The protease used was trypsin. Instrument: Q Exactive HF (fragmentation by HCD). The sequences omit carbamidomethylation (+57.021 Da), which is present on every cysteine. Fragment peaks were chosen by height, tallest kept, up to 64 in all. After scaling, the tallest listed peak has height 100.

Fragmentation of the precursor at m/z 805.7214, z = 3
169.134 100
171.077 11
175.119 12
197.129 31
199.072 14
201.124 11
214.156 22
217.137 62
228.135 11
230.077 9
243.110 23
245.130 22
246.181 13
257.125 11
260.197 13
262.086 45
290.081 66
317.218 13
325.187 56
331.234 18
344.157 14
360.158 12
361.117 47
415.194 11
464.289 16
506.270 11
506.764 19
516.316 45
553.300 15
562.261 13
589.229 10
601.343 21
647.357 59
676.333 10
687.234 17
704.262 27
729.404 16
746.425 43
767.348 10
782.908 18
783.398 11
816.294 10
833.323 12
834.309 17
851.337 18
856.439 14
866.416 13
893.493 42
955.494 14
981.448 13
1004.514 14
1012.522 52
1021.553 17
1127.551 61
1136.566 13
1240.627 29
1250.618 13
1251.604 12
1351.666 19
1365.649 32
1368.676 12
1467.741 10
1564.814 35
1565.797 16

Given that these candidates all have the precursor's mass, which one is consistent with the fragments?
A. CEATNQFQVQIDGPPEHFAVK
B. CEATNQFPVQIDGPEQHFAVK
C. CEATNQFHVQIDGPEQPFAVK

The answer is B.

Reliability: 99%
Identified fragments: 169.134 internal-PV-CO, 197.129 internal-PV, 228.135 internal-VQ, 243.110 internal-NQ, 246.181 y(2), 262.086 a(2), 290.081 b(2), 317.218 y(3), 325.187 internal-PVQ, 344.157 internal-TNQ, 361.117 b(3), 415.194 internal-ATNQ, 464.289 y(4), 506.764 y(9)²⁺, 553.300 internal-PVQID, 601.343 y(5), 676.333 y(12)-NH3²⁺, 687.234 b(6)-NH3, 704.262 b(6), 729.404 y(6), 782.908 y(14)²⁺, 833.323 b(7)-H2O, 834.309 b(7)-NH3, 851.337 b(7), 856.439 y(15)²⁺, 955.494 y(8), 1012.522 y(9), 1127.551 y(10), 1240.627 y(11), 1351.666 y(12)-NH3, 1368.676 y(12), 1467.741 y(13), 1564.814 y(14)
Another precursor seems to contribute: LMDNDQFVMGQALK, charge 2, m/z 805.39; its peaks: 245.130 b(2), 260.197 y(2), 331.234 y(3), 360.158 b(3), 516.316 y(5), 589.229 b(5), 647.357 y(6), 746.425 y(7), 893.493 y(8), 1021.553 y(9), 1250.618 y(11), 1365.649 y(12)